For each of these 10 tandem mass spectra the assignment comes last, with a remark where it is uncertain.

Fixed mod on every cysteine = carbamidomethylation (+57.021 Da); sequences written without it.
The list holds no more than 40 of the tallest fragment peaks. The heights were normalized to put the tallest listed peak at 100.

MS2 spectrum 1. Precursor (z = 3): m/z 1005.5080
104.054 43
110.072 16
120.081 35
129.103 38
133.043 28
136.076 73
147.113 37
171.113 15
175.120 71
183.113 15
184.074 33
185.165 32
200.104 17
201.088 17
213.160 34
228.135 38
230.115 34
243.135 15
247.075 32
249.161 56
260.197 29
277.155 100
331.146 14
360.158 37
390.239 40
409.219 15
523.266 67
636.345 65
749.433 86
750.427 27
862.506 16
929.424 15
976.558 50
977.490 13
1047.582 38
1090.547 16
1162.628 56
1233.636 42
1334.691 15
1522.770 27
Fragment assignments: 175.120 = y1 +R, 409.219 = y3 +YA, 523.266 = y4 +N, 636.345 = y5 +I, 749.433 = y6 +L, 862.506 = y7 +I, 976.558 = y8 +N, 1047.582 = y9 +A, 1162.628 = y10 +D, 1233.636 = y11 +A, 1334.691 = y12 +T, 1522.770 = y14 +GM, 277.155 = b2 +LY, 390.239 = b3 +I, 977.490 = b8, 1090.547 = b9 +I, 249.161 = a2, 171.113 = AV internal, 228.135 = LN internal, 331.146 = CAV internal, 104.054 = imm M, 133.043 = imm C(cam), 136.076 = imm Y
Ranked matches:
1. LYILNDNMICAVAGMTADANILINYAR isolated at M+1, probability 98%
PTMs: only the fixed ones
Intensity explained: 68%
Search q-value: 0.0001
Organism: Neurospora crassa

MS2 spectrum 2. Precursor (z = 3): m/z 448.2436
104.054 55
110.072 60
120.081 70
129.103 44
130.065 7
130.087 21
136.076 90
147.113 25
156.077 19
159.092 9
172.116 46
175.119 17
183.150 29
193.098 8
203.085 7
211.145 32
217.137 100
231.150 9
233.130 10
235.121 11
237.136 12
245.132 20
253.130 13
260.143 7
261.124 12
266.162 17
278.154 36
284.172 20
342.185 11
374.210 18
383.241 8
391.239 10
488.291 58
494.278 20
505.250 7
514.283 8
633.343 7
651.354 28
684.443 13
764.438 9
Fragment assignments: 147.113 = y1 +K, 284.172 = y2 +H, 383.241 = y3 +V, 514.283 = y4 +M, 494.278 = b4, 129.103 = y1-18, 130.087 = y1-17, 266.162 = y2-18, 104.054 = imm M, 110.072 = imm H, 120.081 = imm F, 136.076 = imm Y
Ranked matches:
1. KAFFLGYMVHK isolated at M+2, probability 85%
PTMs: none
Intensity explained: 44%
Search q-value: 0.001
Organism: Neurospora crassa

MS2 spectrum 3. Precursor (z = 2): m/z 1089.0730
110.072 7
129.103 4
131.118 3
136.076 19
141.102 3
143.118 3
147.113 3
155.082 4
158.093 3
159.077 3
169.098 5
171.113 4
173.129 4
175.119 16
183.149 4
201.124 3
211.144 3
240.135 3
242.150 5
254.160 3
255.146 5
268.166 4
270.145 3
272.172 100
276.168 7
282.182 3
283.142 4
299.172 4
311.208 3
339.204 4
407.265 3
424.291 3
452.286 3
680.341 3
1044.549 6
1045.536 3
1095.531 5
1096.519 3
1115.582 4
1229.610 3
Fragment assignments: 175.119 = y1 +R, 272.172 = y2 +P, 1044.549 = y10, 1115.582 = y11 +A, 155.082 = b2 +GP, 268.166 = b3 +L, 339.204 = b4 +A, 452.286 = b5 +L, 158.093 = y1-17, 254.160 = y2-18, 255.146 = y2-17, 680.341 = b7-17, 311.208 = a4, 424.291 = a5, 141.102 = AP-28 internal, 143.118 = AV-28 internal, 169.098 = AP internal, 171.113 = AV internal, 183.149 = PL-28 internal, 211.144 = PL internal, 240.135 = APA internal, 242.150 = AAV internal, 270.145 = PAT internal, 282.182 = PLA internal, 283.142 = NAP internal, 110.072 = imm H
Ranked matches:
1. GPLALMNIHNAPATAAVFDPR isolated at M+1, probability 85%
PTMs: none
Intensity explained: 76%
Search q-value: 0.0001
Organism: Neurospora crassa

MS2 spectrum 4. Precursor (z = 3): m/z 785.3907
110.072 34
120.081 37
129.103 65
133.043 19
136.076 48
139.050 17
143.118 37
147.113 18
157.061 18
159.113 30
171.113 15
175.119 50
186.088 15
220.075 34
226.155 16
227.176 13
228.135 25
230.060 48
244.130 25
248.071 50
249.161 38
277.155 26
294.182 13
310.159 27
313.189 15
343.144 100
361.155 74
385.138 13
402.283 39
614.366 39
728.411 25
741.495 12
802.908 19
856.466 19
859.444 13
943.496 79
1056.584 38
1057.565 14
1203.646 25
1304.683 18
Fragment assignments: 175.119 = y1 +R, 402.283 = y3 +KV, 614.366 = y5 +PD, 728.411 = y6 +N, 856.466 = y7 +Q, 943.496 = y8 +S, 1056.584 = y9 +I, 1203.646 = y10 +F, 1304.683 = y11 +T, 802.908 = y14^2 +GNE, 859.444 = y15^2 +I, 248.071 = b2 +CS, 361.155 = b3 +I, 230.060 = b2-18, 343.144 = b3-18, 133.043 = a1, 220.075 = a2, 143.118 = IG-28 internal, 171.113 = IG internal, 227.176 = IL internal, 244.130 = DK internal, 249.161 = LY-28 internal, 277.155 = LY internal, 120.081 = imm F, 136.076 = imm Y
Ranked matches:
1. CSILYIGNETFISQNPDKVR, probability 90%
PTMs: only the fixed ones
Error: -9.9 ppm
Intensity explained: 74%
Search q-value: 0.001
Organism: Neurospora crassa
Peptide ends: one end was not made by the enzyme

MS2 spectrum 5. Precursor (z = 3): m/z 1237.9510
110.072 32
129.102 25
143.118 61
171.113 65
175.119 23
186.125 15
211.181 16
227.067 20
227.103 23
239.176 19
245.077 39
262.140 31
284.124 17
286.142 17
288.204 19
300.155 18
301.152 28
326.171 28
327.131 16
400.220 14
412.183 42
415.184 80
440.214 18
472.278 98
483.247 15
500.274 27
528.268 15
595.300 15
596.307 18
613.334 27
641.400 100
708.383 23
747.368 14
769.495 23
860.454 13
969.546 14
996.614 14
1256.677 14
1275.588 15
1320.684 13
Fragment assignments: 262.140 = y2 +DK, 472.278 = y4 +PL, 747.368 = y7 +SGM, 860.454 = y8 +I, 1275.588 = y12, 186.125 = b2 +GK, 301.152 = b3 +D, 400.220 = b4 +V, 613.334 = b6 +NV, 129.102 = y1-18, 284.124 = b3-17, 596.307 = b6-17, 326.171 = PLD internal, 327.131 = PND internal, 440.214 = PNDL internal, 110.072 = imm H
Ranked matches:
1. GKDVNVPFHN[+0.9840]VLPMVHPNDLVIGGWDISGMPLDK, probability 45%
2. GKDVNVPFHNVLPMVHPN[+0.9840]DLVIGGWDISGMPLDK, probability 25%
3. GKDVNVPFHNVLPMVHPNDLVIGGWDISGMPLDK isolated at M+1, probability 10%

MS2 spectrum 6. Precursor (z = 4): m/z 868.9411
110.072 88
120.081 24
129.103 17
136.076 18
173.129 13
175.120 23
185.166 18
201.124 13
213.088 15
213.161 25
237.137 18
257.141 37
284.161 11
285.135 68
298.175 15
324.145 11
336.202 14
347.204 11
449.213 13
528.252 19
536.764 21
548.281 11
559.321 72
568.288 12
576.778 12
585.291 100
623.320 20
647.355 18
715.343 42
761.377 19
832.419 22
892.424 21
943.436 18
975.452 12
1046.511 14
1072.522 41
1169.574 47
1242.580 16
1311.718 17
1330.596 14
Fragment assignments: 175.120 = y1 +R, 347.204 = y3 +TA, 623.320 = y5 +FE, 1072.522 = y9, 536.764 = y9^2, 1169.574 = y10 +P, 585.291 = y10^2, 285.135 = b2 +HF, 715.343 = b6, 943.436 = b8 +PM, 1242.580 = b11 +LAD, 528.252 = y9-17^2, 576.778 = y10-17^2, 568.288 = b5-18, 257.141 = a2, 173.129 = SI-28 internal, 185.166 = VI-28 internal, 201.124 = SI internal, 213.088 = DP internal, 213.161 = VI internal, 237.137 = VH internal, 336.202 = VHV internal, 449.213 = PDVH internal, 548.281 = PDVHV internal, 647.355 = PDVHVV internal, 110.072 = imm H, 120.081 = imm F
Ranked matches:
1. HFTSIEPMLADPDVHVVIISTPPNTHFETAR isolated at M+1, probability 90%
PTMs: none
Intensity explained: 74%
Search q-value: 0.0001
Organism: Neurospora crassa

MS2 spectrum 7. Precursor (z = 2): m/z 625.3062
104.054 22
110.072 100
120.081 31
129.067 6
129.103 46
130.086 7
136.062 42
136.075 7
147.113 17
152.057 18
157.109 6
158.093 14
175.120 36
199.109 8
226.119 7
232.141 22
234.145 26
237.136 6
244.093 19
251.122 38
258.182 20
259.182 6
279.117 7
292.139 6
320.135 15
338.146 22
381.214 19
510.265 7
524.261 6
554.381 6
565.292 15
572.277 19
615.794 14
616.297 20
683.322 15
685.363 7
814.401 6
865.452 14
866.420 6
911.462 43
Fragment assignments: 175.120 = y1 +R, 232.141 = y2 +G, 572.277 = y5 +PQD, 685.363 = y6 +L, 814.401 = y7 +E, 911.462 = y8 +P, 338.146 = b3 +EAH, 157.109 = y1-18, 158.093 = y1-17, 320.135 = b3-18, 615.794 = parent-18^2, 616.297 = parent-17^2, 226.119 = PQ internal, 244.093 = QD internal, 110.072 = imm H
Ranked matches:
1. EAHPELPQDGR isolated at M+1, probability 99%
PTMs: none
Intensity explained: 47%
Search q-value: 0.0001
Organism: Neurospora crassa

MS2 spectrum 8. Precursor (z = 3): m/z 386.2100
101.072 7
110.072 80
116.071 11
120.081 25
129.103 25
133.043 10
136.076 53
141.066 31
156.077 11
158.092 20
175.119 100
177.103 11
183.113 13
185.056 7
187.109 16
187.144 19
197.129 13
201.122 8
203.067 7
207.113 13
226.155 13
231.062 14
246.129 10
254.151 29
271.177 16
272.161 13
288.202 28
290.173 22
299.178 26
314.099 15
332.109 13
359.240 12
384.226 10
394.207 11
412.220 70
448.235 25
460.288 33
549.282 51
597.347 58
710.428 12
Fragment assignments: 175.119 = y1 +R, 460.288 = y4 +SVV, 597.347 = y5 +H, 299.178 = y5^2, 187.109 = b2 +SV, 158.092 = y1-17, 290.173 = y5-18^2, 448.235 = y8-17^2, 110.072 = imm H
Ranked matches:
1. SVGDVTHSVVR isolated at M+1, probability 70%

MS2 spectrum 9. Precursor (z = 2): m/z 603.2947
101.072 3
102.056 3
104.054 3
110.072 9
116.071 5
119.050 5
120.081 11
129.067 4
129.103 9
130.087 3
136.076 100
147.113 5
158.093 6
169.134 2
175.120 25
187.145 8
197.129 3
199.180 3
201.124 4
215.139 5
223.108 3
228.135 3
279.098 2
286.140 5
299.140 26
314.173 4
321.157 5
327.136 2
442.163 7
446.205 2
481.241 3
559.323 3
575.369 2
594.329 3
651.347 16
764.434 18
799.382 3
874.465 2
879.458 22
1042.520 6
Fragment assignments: 175.120 = y1 +R, 481.241 = y3 +E[+14.0157]Y, 594.329 = y4 +L, 651.347 = y5 +G, 764.434 = y6 +L, 879.458 = y7 +D, 1042.520 = y8 +Y, 327.136 = b2 +YY, 442.163 = b3 +D, 158.093 = y1-17, 321.157 = y2-17, 299.140 = a2, 279.098 = YD internal, 286.140 = DLG internal, 314.173 = GLE[+14.0157] internal, 136.076 = imm Y
Ranked matches:
1. YYDLGLE[+14.0157]YR, probability 90%
PTMs: methylation on E7
Error: -1.3 ppm
Intensity explained: 70%
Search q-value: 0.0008
Organism: Neurospora crassa

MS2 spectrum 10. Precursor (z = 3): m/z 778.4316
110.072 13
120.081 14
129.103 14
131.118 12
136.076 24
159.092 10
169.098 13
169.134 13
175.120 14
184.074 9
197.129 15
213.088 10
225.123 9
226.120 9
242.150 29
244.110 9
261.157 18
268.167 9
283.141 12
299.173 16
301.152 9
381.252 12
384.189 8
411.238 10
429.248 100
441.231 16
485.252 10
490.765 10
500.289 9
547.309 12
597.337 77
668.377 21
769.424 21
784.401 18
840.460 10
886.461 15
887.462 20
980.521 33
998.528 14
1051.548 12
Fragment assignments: 261.157 = y3 +GGK, 429.248 = y5 +PA, 500.289 = y6 +A, 597.337 = y7 +P, 668.377 = y8 +A, 769.424 = y9 +T, 840.460 = y10 +A, 998.528 = y12 +GT, 242.150 = b2 +IQ, 299.173 = b3 +G, 485.252 = b4 +W, 784.401 = b7 +IDA, 980.521 = b9 +PV, 129.103 = y1-18, 490.765 = y12-18^2, 1051.548 = y13-18, 225.123 = b2-17, 169.098 = AP internal, 169.134 = PV-28 internal, 197.129 = PV internal, 226.120 = PAG internal, 244.110 = GW internal, 268.167 = APV internal, 283.141 = PAGG internal, 301.152 = AGTA internal, 381.252 = APVL internal, 159.092 = imm W
Ranked matches:
1. IQGWIDAPVLAVAGTATAPAPAGGK isolated at M+1, probability 99%
PTMs: none
Intensity explained: 75%
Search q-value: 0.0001
Organism: Neurospora crassa

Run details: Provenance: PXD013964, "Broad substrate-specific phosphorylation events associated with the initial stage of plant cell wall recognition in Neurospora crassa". Derived from Neurospora crassa. Sample details: strain: FGSC 2489; genotype: wild type; medium: Vogel's salts, pre-grown on 2% sucrose; treatment: cellobiose; dose: 0.5%; time: 2 minute. Proteins were proteolysed with trypsin. The instrument in this experiment was Q Exactive.